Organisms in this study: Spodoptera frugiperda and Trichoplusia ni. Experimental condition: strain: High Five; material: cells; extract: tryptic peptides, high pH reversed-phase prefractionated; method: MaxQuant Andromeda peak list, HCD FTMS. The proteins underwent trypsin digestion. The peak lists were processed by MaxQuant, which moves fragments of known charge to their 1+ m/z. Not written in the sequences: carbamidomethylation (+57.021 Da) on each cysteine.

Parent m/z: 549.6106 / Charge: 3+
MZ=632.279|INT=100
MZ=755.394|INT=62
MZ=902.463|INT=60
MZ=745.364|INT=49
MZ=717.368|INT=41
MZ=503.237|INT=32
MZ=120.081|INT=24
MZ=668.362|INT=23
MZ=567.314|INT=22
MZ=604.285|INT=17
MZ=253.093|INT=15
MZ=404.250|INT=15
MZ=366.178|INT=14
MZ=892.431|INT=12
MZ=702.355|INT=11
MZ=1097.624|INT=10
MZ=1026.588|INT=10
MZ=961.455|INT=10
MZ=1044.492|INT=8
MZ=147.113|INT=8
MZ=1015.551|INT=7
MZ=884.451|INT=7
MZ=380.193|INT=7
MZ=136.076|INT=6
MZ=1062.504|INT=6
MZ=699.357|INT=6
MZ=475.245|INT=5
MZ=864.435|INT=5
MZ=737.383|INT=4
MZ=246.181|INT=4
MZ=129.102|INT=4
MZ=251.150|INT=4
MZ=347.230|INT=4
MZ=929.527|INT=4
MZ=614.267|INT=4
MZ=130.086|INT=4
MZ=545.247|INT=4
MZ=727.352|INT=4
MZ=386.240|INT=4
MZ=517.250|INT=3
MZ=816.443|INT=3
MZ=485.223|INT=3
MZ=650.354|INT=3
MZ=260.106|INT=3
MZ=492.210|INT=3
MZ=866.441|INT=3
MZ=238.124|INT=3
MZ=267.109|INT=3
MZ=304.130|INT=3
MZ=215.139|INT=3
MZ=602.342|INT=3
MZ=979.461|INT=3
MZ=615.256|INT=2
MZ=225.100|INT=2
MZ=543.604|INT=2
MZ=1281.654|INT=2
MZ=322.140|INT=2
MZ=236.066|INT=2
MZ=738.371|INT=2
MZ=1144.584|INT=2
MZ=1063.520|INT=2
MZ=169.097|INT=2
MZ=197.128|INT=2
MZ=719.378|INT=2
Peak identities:
  147.113 y1 +K
  246.181 y2 +V
  347.230 y3 +T
  404.250 y4 +G
  567.314 y5 +Y
  668.362 y6 +T
  755.394 y7 +S
  902.463 y8 +F
  1015.551 y9 +I
  1144.584 y10 +E
  1281.654 y11 +H
  253.093 b2 +DH
  366.178 b3 +I
  503.237 b4 +H
  632.279 b5 +E
  745.364 b6 +I
  892.431 b7 +F
  979.461 b8 +S
  129.102 y1-H2O
  130.086 y1-NH3
  386.240 y4-H2O
  650.354 y6-H2O
  737.383 y7-H2O
  738.371 y7-NH3
  884.451 y8-H2O
  485.223 b4-H2O
  614.267 b5-H2O
  727.352 b6-H2O
  961.455 b8-H2O
  1062.504 b9-H2O
  225.100 a2
  475.245 a4
  604.285 a5
  717.368 a6
  864.435 a7
  543.604 p-H2O^3
  251.150 int HI
  267.109 int HE
  304.130 int TYG-H2O
  322.140 int TYG
  380.193 int IHE
  517.250 int HIHE
  120.081 immonium F
  136.076 immonium Y
ID: DHIHEIFSTYGTVK - confident
Modified residues: none | Calculated monoisotopic mass: 1645.8100 Da | Error: -0.0 ppm | Bonds covered: 12 of 13 | Source protein: RNA-binding protein with serine-rich domain 1-A-like isoform X1 (LOC113498912, A0A7E5W2Y7) | Residues: 162-175 | Organism: Trichoplusia ni | Observed mass: 1645.810 Da | Residues whose order the peaks leave open: D1-H2